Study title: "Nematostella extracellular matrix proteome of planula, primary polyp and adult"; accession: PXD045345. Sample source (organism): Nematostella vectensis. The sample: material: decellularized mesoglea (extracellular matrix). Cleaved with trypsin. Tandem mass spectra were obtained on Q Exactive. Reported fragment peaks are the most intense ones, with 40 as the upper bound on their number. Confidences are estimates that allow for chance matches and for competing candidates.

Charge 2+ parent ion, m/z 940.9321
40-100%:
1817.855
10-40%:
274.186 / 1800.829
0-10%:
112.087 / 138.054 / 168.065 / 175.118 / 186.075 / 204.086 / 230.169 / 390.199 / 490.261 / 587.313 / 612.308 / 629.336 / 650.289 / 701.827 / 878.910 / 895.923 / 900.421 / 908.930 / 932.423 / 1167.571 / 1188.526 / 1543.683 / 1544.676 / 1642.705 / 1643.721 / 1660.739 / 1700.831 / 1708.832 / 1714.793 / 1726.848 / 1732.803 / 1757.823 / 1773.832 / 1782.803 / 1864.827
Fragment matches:
y2	274.186
precursor-CH4SO++	908.930
y1	175.118
y5	650.289
b8-CH4SO	1167.571
y10	1188.526
b3-CH4SO	629.336
cleaved tag	230.169
b1	390.199
precursor-NH3++	932.423
y4	490.261
b11-CH4SO	1543.683
immonium R-NH3	112.087
Likeliest peptide: [TMT6plex]-C[Carbamidomethyl]M[Oxidation]RPPQTDC[Carbamidomethyl]SEVR (strong)
Modified residues: a TMT 6/10/11-plex tag on the N-terminus, carbamidomethylation on C1, oxidation on M2 and carbamidomethylation on C9
Calculated monoisotopic mass: 1879.8542 Da
Precursor mass error: -2.4 ppm
Intensity explained: 24%
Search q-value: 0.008
Taxon: Nematostella vectensis
Precursor neutral mass: 1879.850 Da
Order not fixed by the main ion series: M2-R3, P4-D8, S10-E11